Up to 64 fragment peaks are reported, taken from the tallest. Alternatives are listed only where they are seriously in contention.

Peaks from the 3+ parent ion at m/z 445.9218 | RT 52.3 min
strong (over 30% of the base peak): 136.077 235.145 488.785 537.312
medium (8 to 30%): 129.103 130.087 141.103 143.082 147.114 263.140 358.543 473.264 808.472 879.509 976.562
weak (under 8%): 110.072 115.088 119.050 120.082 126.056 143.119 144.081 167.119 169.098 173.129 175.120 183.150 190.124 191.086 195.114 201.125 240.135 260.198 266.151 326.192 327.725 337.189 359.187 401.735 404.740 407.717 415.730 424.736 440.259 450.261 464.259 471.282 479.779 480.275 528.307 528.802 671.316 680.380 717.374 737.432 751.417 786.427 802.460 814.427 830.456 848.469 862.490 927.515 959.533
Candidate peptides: {"YVPPAAGRYTIK": "99%"}
Modified residues: none; Formula: C63H98N16O16; Precursor error: +6.7 ppm; Share of listed intensity explained: 82%; Cleavages seen: 7 of 11; Protein match: Filamin-B (FLNB, O75369); Location: 811-822; Precursor neutral mass: 1334.744 Da
Ion assignments:
  115.088 internal AA-CO
  129.103 y1-H2O
  130.087 y1-NH3
  136.077 imm(Y)
  141.103 internal PA-CO
  143.082 internal AA
  147.114 y1
  167.119 internal PP-CO
  169.098 internal PA
  195.114 internal PP
  235.145 a2
  240.135 internal PAA
  260.198 y2
  263.140 b2
  266.151 internal PPA
  326.192 y9 3+
  337.189 internal PPAA
  358.543 y10 3+
  404.740 y7 2+
  440.259 y8 2+
  479.779 y9-H2O 2+
  480.275 y9-NH3 2+
  488.785 y9 2+
  528.307 y10-H2O 2+
  528.802 y10-NH3 2+
  537.312 y10 2+
  737.432 y6
  808.472 y7
  862.490 y8-NH3
  879.509 y8
  959.533 y9-NH3
  976.562 y9

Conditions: The biological material was derived from Homo sapiens. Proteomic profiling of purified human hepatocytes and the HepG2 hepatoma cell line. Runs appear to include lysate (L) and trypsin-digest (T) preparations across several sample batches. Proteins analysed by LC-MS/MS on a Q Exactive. Sample details: method: Q Exactive, LC-MS/MS. Digested with trypsin. Peptides were fragmented with HCD.